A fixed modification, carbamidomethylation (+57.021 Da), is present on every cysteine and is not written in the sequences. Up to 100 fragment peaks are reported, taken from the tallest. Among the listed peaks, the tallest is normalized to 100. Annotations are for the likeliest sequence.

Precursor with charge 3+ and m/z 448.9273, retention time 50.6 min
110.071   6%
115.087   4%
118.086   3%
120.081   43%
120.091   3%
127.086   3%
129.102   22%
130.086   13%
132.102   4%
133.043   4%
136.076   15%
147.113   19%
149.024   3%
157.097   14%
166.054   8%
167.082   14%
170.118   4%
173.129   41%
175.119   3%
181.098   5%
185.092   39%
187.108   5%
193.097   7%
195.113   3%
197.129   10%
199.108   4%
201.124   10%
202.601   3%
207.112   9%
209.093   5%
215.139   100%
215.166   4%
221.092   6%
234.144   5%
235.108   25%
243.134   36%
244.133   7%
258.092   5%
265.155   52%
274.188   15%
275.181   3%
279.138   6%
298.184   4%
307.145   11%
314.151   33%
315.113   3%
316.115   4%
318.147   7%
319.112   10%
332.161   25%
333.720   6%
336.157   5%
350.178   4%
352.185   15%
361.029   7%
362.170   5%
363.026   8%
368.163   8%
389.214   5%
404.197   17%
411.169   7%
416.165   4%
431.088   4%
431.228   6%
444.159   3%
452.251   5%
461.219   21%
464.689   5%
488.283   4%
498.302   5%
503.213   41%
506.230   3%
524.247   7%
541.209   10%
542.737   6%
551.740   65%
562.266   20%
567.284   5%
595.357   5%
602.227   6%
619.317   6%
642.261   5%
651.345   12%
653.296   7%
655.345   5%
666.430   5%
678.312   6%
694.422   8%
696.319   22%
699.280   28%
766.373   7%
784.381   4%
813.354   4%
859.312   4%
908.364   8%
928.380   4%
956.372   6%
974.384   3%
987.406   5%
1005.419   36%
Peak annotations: 136.076 [imm(Y)]; 274.188 [y2]; 651.345 [y5]; 694.422 [b6]; 498.302 [b4]; 389.214 [y3]; 666.430 [a6]; 595.357 [b5]; 488.283 [y4]; 298.184 [b5^2]; 175.119 [y1]; 195.113 [y3^2]
Proposed peptides:
1) VLREPVYVDVR [probable, 90%]
Modifications: none
Explained intensity: 7%
Cleavages seen: 7 of 10
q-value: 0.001
From protein: Zona pellucida sperm-binding protein 4 (zp2.2, Q98SS0)
Residues: 287-297
Order taken from the database: V1-E4

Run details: The origin of the sample is Danio rerio. The sample: material: gut; genotype: wild type. Digestion enzyme: trypsin. Spectra were acquired by HCD fragmentation; the instrument was Orbitrap Exploris 480.